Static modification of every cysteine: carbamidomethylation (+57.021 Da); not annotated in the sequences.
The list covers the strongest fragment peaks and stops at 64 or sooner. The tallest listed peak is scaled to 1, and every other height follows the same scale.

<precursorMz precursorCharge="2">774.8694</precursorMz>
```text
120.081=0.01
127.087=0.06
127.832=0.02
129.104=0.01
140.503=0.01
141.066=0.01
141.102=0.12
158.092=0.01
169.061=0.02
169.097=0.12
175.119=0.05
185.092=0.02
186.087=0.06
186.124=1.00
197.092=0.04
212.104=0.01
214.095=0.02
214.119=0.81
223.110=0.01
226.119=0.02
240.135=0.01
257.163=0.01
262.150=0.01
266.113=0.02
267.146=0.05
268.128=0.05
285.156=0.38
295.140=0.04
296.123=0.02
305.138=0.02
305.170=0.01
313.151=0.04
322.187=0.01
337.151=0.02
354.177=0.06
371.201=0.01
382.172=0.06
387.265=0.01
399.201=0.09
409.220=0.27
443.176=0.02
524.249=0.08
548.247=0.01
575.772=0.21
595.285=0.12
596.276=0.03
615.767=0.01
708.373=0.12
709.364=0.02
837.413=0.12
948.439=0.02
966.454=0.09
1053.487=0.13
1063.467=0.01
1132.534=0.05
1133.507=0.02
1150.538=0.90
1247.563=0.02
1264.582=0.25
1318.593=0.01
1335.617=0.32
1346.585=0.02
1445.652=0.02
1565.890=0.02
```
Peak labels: y1 +R = 175.12, y2 +F = 322.19, y3 +S = 409.22, y4 +D = 524.25, y5 +A = 595.29, y6 +L = 708.37, y7 +E = 837.41, y8 +E = 966.45, y9 +S = 1053.49, y10 +P = 1150.54, y10++ = 575.77, y11 +N = 1264.58, y12 +A = 1335.62, b2 +NV = 214.12, b3 +A = 285.16, b4 +N = 399.20, y1-NH3 = 158.09, y8-H2O = 948.44, y10-H2O = 1132.53, y10-NH3 = 1133.51, y11-NH3 = 1247.56, y12-NH3 = 1318.59, b2-NH3 = 197.09, b3-H2O = 267.15, b3-NH3 = 268.13, b4-NH3 = 382.17, a2 = 186.12, a3 = 257.16, a4 = 371.20, internal PS = 185.09, internal AN = 186.09, internal NP = 212.10, internal PSEE = 443.18, F immonium = 120.08
Leading candidate: NVANPSEELADSFR (very high, 99%)
Modifications: none
Mass error: +1.7 ppm
Intensity explained: 87%
Cleavages seen: 12 of 13
Protein: Glycolipid transfer protein domain-containing protein (BJF96_g5404, A0A2J8CS32)
Position in protein: 121-134
Organism: Verticillium dahliae
Neutral mass: 1547.724 Da
Order taken from the database: N1-V2

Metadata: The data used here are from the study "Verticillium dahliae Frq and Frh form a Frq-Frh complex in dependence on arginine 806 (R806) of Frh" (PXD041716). Species sampled: Verticillium dahliae JR2. The peptides come from proteins digested with trypsin. Which instrument and fragmentation? Q Exactive HF and HCD.